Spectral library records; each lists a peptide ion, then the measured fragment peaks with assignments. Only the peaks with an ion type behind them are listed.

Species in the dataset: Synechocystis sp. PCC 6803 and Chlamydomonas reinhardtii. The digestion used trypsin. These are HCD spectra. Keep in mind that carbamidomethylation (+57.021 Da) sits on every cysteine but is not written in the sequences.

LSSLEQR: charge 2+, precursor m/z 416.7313
mz = 173.128 | height = 419 | annotation = a2
mz = 175.118 | height = 215 | annotation = y1
mz = 201.123 | height = 252 | annotation = b2
mz = 303.177 | height = 249 | annotation = y2
mz = 432.220 | height = 281 | annotation = y3
mz = 545.308 | height = 150 | annotation = y4
mz = 632.332 | height = 906 | annotation = y5
mz = 719.366 | height = 999 | annotation = y6
Match probability: 0.99

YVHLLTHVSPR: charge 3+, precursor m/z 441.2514
mz = 136.075 | height = 999 | annotation = imm. Y
mz = 175.118 | height = 171 | annotation = y1
mz = 235.144 | height = 529 | annotation = a2
mz = 255.144 | height = 136 | annotation = y2-NH3
mz = 272.172 | height = 122 | annotation = y2
mz = 298.169 | height = 182 | annotation = y5++
mz = 339.689 | height = 105 | annotation = y6-H2O++
mz = 348.693 | height = 210 | annotation = y6++
mz = 353.873 | height = 668 | annotation = y9+++
mz = 359.203 | height = 561 | annotation = y3
mz = 364.233 | height = 133 | annotation = internal HLL
mz = 386.896 | height = 107 | annotation = y10+++
mz = 400.197 | height = 126 | annotation = b3
mz = 458.272 | height = 527 | annotation = y4
mz = 461.776 | height = 171 | annotation = y8++
mz = 513.282 | height = 97 | annotation = b4
mz = 530.304 | height = 506 | annotation = y9++
mz = 595.327 | height = 236 | annotation = y5
mz = 696.380 | height = 239 | annotation = y6
mz = 809.461 | height = 654 | annotation = y7
mz = 922.542 | height = 225 | annotation = y8
Match probability: 0.99